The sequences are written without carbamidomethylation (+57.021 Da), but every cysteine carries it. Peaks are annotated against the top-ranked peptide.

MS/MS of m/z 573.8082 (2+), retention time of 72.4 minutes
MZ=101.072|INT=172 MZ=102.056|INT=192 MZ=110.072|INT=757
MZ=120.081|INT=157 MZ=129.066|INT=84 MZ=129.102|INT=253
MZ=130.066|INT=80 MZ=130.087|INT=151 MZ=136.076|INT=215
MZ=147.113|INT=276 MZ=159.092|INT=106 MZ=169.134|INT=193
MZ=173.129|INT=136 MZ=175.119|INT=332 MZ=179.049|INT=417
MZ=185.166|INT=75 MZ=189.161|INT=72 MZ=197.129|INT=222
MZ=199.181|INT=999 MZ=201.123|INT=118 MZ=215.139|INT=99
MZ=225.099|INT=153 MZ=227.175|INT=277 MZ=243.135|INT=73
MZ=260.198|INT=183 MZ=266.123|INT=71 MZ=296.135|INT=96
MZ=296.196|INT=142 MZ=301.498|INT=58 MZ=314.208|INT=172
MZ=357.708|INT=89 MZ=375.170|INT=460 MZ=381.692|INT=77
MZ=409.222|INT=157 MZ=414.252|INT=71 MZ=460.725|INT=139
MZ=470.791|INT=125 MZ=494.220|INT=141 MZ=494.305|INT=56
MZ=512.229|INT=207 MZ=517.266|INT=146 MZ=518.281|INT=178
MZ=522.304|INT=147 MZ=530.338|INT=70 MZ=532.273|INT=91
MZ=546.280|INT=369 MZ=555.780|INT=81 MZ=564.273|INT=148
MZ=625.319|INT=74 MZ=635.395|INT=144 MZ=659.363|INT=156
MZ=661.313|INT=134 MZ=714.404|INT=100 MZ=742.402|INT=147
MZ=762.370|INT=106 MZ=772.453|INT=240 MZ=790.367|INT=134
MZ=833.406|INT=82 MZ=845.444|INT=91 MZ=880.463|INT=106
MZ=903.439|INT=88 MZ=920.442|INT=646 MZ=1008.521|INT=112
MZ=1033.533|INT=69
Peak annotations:
a2 199.181
H immonium 110.072
y8 920.442
y3 375.170
y1 179.049
b2 227.175
b7 772.453
int. PV 197.129
y4 512.229
int. PV-CO 169.134
b3 314.208
int. ISAH 409.222
b5 522.304
y9^2+ 517.266
b6 635.395
b3-H2O 296.196
y4-H2O 494.220
y8^2+ 460.725
int. IS-CO 173.129
int. IS 201.123
y6 762.370
int. SAH 296.135
y7 833.406
y6^2+ 381.692
y5 625.319
y9 1033.533
Rank 1: IISAHIHPVC, 99%
Calculated mass: 1145.6015 Da
Precursor error: +0.3 ppm
Explained intensity: 55%
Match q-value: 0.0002
Residues the ladder does not order: P8-V9

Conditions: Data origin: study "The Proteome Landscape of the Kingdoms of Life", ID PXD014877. The proteins had been digested by trypsin. Precursors were fragmented using HCD; instrument: Q Exactive.